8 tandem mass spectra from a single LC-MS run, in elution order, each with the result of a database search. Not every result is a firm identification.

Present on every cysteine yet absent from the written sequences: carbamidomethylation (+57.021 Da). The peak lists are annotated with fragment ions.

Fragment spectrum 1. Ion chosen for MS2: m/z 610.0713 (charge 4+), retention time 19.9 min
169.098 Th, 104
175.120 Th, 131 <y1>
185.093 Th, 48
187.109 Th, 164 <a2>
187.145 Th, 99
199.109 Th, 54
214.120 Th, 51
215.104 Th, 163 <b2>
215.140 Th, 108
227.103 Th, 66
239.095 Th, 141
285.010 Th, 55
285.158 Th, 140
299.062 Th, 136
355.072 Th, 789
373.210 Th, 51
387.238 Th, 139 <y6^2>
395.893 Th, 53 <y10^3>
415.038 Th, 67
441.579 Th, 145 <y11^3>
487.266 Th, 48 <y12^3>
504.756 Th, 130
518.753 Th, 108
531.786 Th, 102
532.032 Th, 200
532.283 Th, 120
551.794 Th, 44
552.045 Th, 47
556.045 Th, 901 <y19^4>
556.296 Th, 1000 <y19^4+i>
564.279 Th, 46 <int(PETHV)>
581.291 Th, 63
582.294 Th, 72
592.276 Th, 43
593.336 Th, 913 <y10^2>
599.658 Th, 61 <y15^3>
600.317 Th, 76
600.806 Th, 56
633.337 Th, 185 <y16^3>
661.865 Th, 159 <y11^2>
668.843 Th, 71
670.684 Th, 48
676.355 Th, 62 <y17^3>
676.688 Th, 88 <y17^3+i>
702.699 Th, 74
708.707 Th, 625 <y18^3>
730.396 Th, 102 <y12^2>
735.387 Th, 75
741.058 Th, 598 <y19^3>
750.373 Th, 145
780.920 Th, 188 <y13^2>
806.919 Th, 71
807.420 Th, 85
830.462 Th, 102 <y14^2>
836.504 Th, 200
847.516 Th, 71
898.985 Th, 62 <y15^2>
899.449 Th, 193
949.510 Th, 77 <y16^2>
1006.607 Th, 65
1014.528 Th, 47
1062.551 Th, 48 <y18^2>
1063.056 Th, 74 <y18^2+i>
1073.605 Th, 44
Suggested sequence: VDPPETHVTHHPISDREVTLR at M+2, 99%
Theoretical neutral mass: 2434.2353 Da
Cleavages seen: 12 of 20
Protein: MHC class I antigen (Eqca-16, Q0R0D3)

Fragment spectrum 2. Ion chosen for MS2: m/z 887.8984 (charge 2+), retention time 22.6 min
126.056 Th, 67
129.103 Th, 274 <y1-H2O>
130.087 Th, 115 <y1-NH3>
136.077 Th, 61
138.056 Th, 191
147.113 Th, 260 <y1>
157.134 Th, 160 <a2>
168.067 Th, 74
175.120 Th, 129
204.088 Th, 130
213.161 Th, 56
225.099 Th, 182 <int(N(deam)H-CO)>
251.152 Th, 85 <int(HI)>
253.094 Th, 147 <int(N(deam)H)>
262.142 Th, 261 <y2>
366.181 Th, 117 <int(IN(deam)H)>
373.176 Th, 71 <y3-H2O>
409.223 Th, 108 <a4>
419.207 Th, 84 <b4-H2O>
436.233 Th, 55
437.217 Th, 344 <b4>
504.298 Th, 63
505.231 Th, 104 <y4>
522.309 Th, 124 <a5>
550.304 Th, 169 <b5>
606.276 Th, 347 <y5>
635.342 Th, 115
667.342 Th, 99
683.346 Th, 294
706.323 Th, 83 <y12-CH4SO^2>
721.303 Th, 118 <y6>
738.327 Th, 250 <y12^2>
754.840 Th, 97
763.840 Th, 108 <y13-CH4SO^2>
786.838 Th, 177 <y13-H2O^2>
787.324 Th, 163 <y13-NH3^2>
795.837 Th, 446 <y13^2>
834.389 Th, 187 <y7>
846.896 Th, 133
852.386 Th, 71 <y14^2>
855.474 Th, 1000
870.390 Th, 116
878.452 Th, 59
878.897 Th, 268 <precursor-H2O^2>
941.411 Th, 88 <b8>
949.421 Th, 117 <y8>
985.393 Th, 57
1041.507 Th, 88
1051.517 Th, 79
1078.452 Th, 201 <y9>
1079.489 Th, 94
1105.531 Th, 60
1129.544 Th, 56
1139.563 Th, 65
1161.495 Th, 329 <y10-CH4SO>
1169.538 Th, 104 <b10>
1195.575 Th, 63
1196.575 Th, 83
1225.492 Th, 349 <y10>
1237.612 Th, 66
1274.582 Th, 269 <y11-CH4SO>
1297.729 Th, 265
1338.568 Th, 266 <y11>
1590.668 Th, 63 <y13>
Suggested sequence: AIN(deam)HIM(ox)EDLDTNEDK, 99%
Theoretical neutral mass: 1773.7727 Da
Cleavages seen: 13 of 14
Protein: Protein S100-A9 (S100A9, A0A9L0SP56)

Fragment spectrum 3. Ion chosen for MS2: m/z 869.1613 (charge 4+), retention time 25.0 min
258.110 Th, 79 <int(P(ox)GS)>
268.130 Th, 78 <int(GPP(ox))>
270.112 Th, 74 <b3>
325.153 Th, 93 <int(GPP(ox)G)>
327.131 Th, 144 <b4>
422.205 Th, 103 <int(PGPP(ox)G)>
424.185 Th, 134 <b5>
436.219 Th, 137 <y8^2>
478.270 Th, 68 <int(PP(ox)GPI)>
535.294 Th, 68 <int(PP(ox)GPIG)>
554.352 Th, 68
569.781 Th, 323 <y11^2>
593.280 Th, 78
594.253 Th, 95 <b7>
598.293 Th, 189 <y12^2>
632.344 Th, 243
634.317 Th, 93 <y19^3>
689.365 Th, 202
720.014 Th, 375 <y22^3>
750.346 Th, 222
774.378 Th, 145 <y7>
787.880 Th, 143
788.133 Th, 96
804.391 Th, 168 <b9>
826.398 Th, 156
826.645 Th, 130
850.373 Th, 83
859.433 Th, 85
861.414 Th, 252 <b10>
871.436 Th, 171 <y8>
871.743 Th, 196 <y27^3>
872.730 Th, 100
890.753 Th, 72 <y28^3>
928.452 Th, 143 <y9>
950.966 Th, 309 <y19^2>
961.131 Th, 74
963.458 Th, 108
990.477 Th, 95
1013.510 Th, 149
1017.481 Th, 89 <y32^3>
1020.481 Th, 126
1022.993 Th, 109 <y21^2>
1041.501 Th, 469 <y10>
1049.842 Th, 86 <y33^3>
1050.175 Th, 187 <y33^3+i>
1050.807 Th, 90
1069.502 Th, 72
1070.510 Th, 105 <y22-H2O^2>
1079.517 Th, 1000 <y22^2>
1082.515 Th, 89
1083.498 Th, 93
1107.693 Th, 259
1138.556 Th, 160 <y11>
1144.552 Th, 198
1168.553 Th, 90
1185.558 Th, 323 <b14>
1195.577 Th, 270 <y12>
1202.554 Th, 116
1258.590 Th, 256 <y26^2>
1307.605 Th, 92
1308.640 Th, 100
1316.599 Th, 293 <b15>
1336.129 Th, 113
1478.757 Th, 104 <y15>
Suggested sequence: GDPGPP(ox)GPIGPP(ox)GGMP(ox)GSP(ox)GHDGLIGPP(ox)GPP(ox)GERGDK, 65%; else something else, 35%

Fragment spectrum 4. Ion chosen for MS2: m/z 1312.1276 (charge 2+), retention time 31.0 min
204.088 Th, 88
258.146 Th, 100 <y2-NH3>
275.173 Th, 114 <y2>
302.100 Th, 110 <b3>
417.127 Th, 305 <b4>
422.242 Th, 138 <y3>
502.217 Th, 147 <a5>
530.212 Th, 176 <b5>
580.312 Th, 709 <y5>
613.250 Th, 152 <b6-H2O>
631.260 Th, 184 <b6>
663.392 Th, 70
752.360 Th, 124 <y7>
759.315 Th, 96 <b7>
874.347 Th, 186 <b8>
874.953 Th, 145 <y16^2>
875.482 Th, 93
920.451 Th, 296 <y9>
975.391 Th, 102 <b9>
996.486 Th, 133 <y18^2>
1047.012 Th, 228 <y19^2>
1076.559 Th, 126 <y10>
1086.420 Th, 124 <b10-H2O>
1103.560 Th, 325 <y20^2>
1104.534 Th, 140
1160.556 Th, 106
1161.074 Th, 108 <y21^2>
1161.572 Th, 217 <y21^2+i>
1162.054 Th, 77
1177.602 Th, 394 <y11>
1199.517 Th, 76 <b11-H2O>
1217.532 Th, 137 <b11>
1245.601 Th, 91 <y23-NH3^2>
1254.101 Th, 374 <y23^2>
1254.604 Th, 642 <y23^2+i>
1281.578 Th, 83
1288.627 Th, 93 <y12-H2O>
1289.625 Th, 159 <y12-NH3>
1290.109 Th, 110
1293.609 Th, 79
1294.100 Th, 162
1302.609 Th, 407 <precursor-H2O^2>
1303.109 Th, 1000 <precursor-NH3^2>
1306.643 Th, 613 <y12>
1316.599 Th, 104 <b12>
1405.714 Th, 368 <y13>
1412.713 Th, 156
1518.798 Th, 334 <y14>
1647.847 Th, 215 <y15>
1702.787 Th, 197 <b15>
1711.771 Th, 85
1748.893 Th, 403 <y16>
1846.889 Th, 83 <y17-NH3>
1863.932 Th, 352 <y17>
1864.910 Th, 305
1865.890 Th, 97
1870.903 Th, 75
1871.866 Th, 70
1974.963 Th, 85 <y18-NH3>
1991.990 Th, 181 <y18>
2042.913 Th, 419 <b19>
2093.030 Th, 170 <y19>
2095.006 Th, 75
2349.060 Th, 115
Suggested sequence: DGEDLTQDTELVETRPAGDGTFQK at M+1, 99%
Theoretical neutral mass: 2621.2093 Da
Cleavages seen: 18 of 23

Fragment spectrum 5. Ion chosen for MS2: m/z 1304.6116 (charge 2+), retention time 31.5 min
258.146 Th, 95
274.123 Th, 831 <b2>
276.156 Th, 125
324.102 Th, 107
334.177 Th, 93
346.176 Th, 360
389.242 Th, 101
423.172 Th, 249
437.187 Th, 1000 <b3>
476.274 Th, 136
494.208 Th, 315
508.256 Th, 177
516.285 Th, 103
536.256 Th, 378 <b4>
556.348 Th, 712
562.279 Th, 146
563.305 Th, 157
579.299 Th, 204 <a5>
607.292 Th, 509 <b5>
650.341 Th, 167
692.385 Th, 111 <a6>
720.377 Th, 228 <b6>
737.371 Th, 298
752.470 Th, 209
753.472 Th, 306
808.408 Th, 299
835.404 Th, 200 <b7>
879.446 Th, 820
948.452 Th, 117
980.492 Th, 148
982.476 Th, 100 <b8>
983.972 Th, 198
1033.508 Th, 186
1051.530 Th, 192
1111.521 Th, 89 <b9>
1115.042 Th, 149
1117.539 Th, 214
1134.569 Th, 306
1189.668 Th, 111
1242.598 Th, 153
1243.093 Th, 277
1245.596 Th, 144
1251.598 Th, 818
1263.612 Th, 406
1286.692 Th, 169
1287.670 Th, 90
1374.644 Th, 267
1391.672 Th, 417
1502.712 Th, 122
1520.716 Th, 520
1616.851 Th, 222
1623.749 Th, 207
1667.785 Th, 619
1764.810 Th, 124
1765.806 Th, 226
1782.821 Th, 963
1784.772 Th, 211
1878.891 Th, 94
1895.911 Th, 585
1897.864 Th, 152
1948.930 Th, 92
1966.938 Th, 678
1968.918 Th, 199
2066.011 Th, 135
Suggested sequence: LCYVALDFEQ(deam)EMVSAATSSSLER at M+1, 35%; else LCYVALDFEQEMVSAATSSSLER at M+2, 35%; else something else, 30%
The extra dalton could be deamidation or an isotope peak.

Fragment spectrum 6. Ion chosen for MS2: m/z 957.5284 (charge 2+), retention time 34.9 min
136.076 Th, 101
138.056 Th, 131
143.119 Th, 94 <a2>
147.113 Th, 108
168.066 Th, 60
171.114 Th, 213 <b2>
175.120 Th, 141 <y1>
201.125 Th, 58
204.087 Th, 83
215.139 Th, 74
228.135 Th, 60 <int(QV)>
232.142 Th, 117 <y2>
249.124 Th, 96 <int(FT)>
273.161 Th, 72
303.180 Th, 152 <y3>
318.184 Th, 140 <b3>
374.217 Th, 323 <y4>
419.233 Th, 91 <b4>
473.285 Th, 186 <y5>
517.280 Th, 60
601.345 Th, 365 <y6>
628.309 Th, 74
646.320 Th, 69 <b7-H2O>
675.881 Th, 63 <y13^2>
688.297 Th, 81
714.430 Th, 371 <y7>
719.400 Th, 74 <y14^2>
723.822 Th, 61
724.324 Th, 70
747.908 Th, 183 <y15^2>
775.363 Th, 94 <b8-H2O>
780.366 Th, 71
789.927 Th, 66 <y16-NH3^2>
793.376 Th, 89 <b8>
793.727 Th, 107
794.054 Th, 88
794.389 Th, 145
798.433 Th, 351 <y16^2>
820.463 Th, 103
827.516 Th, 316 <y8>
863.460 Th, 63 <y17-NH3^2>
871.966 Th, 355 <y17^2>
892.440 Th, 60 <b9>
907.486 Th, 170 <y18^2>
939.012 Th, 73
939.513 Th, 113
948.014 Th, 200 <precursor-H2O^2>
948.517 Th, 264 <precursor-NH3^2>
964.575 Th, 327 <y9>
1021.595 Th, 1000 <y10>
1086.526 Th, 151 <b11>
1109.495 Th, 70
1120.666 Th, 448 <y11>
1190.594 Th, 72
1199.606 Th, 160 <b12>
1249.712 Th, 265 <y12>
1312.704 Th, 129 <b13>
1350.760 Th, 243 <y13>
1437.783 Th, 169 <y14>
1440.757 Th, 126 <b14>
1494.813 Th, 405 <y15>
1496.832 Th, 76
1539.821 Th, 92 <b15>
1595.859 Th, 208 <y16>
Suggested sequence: VAFTGSTEVGHLIQVAAGR at M+1, 99%
Theoretical neutral mass: 1912.0167 Da
Cleavages seen: 18 of 18
Protein: Aldehyde dehydrogenase, mitochondrial (ALDH2, P12762)

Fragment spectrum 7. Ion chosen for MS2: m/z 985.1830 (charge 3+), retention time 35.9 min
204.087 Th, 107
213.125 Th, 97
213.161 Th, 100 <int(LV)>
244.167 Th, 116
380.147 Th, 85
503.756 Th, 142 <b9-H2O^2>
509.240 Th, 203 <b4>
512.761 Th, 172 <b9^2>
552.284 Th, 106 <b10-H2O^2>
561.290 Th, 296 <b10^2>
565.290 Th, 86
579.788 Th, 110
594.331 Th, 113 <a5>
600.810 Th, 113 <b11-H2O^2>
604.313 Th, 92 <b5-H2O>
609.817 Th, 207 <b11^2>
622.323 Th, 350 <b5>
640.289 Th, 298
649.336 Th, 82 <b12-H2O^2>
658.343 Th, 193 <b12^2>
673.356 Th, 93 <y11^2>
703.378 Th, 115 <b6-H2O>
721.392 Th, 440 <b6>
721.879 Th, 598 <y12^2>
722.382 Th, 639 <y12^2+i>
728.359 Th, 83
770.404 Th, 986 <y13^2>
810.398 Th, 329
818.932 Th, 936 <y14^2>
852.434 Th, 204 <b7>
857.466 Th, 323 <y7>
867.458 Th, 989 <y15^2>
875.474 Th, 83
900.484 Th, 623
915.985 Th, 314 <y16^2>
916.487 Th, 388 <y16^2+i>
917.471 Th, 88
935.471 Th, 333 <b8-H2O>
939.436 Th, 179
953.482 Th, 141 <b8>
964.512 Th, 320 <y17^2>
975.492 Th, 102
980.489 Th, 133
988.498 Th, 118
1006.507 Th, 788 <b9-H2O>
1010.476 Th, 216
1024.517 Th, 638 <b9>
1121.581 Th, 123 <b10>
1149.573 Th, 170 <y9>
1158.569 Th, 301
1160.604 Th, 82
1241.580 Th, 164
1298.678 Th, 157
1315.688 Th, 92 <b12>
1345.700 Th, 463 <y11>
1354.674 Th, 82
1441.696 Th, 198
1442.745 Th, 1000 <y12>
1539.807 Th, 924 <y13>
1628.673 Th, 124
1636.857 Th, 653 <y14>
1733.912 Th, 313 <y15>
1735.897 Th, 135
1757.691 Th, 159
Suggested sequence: EELHLVMTAPPPPPPPVYEPVSYHVR at M+2, 99%
Theoretical neutral mass: 2950.5051 Da
Cleavages seen: 14 of 25
Protein: Ezrin (EZR, F7BPT4)

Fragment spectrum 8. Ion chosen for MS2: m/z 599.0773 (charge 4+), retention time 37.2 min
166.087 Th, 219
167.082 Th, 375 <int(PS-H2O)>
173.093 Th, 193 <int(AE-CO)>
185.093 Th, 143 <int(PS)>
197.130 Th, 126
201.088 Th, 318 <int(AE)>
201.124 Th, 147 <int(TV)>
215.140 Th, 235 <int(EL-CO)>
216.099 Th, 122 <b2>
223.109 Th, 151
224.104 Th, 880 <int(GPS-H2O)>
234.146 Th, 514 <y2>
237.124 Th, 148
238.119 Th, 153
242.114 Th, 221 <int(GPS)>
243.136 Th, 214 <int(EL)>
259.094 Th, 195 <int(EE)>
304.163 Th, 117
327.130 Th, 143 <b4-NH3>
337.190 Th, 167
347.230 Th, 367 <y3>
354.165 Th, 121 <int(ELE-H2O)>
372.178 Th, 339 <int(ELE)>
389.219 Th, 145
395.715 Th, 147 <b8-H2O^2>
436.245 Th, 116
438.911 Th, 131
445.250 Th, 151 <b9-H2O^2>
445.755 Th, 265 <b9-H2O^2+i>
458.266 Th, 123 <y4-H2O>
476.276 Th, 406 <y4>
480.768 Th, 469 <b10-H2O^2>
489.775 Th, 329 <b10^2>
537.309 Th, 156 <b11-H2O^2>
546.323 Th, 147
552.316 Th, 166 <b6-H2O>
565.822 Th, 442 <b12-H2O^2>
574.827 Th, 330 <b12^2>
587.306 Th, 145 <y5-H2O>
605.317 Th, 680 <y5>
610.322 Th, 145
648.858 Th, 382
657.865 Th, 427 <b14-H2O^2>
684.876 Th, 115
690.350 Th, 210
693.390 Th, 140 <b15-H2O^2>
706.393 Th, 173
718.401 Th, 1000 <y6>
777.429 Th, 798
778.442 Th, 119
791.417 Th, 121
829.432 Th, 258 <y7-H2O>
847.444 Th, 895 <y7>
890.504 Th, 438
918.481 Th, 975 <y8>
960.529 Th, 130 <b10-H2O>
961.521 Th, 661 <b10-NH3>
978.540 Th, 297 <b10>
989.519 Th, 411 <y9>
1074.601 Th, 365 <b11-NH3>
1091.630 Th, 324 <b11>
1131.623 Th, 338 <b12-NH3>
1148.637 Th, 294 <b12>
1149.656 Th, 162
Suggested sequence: QSGAIIHTVALGPSAAAELEELSK at M+1, 99%
Theoretical neutral mass: 2391.2646 Da
Cleavages seen: 12 of 23

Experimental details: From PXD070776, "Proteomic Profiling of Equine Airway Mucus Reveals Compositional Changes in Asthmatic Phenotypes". The sample is from Equus caballus. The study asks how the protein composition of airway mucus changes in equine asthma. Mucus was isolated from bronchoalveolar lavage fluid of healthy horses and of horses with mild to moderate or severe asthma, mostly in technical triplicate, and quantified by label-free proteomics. Alcian Blue precipitation of mucus from cell-free BALF, resolubilisation, dialysis, FASP with Lys-C/trypsin digestion, C18 StageTip desalting; nano-LC (PepMap C18, 50 cm) on Q Exactive HF, data-dependent top-15, label-free quantification. Proteolytic enzyme: trypsin. Fragmentation was carried out by HCD, with Q Exactive HF as the instrument.